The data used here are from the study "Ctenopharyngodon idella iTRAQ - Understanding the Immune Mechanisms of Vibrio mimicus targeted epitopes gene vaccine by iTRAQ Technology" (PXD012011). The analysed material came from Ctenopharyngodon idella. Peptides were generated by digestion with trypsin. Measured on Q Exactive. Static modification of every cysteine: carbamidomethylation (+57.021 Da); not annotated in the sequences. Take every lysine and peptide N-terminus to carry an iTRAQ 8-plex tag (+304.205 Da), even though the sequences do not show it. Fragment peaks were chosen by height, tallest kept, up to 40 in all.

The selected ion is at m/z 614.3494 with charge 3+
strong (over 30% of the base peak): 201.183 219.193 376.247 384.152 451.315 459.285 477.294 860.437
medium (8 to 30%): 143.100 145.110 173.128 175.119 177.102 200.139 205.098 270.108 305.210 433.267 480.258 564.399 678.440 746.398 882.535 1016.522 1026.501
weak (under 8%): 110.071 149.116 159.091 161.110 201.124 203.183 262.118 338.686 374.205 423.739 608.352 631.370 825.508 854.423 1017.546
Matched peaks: int. GF-CO (177.102) | int. GF (205.098) | int. FN (262.118) | int. PGD (270.108) | whole tag (305.210) | b1 (376.247) | int. PGDN (384.152) | y1 (451.315) | b2-H2O (459.285) | b2 (477.294) | y2 (564.399) | b4 (631.370) | y3 (678.440) | b5 (746.398) | y4 (825.508) | b6 (860.437) | y5 (882.535) | b8 (1016.522)
Top hit: ATPGDNVGFNIK
ID confidence: very strong
Modifications: only the fixed ones | Monoisotopic mass: 1840.0304 Da | Error: -2.2 ppm | Intensity explained: 64% | Neutral mass: 1840.026 Da | Residues the ladder does not order: P3-G4